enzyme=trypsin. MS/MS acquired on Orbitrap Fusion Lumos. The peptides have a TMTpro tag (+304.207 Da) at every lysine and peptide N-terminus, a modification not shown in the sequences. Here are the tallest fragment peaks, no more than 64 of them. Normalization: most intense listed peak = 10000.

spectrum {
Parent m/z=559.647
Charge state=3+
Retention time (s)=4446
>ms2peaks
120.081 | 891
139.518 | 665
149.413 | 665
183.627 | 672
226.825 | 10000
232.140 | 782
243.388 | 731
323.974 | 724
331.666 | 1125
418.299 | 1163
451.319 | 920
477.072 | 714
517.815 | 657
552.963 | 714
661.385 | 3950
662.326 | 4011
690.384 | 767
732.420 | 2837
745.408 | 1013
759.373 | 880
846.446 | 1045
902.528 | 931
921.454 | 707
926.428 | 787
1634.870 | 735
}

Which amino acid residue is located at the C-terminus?
R (arginine).

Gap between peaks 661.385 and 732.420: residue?
With a residue mass of 71.037, alanine (A) matches the gap of 71.035.

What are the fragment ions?
662.33 = y5 | 331.67 = y5^2+ | 846.45 = y7 +AL | 418.30 = b1 +I | 661.39 = b4 +GAD | 732.42 = b5 +A | 902.53 = b7 +VA | 120.08 = imm F

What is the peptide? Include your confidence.
IGADAVALPENFR
ID confidence: very high